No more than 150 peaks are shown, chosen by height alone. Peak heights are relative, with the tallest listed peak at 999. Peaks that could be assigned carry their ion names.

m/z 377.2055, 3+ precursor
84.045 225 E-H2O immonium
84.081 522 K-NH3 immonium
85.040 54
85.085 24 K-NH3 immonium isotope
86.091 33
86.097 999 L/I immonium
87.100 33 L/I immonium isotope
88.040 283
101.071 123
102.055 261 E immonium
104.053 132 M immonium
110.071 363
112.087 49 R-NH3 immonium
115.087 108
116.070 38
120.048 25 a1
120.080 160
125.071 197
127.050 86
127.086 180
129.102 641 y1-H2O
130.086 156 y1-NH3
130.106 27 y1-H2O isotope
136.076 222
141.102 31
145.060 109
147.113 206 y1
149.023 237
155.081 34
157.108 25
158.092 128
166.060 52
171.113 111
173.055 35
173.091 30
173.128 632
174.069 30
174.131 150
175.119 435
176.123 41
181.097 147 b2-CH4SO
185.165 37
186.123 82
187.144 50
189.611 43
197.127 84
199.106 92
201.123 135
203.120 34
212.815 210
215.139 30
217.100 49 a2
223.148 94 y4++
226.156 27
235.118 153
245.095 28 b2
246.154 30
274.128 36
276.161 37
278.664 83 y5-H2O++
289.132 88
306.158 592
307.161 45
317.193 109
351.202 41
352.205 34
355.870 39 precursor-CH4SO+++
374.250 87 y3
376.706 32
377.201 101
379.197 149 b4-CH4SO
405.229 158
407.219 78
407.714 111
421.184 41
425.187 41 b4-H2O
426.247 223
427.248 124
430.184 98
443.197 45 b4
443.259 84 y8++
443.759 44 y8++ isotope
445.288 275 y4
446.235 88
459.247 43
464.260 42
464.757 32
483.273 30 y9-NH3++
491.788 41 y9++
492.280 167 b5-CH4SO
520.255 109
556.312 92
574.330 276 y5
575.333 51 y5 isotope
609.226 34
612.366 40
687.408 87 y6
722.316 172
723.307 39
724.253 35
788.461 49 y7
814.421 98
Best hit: M[Oxidation]PPTIEAARK (confident, 99%)
PTMs: oxidation on M1
Calculated monoisotopic mass: 1128.5961 Da
Backbone bonds with an ion: 8 of 9
Protein: Uncharacterized protein (DPMN_165469, A0A9D4EVD6)
Position in protein: 183-192
Observed mass: 1128.595 Da
Residues whose order the peaks leave open: A8-R9
Likely also present: DGPHSDDVMR, 3+, precursor 376.83. Ions: b2 173.06, y1 175.12, y2 306.16, y3 405.23, y4 520.26, b6 609.23, y6 722.32, b7 724.25

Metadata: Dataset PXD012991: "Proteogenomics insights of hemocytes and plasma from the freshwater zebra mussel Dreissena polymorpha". The origin of the sample is Dreissena polymorpha. Digestion enzyme: trypsin. The instrument in this experiment was Q Exactive.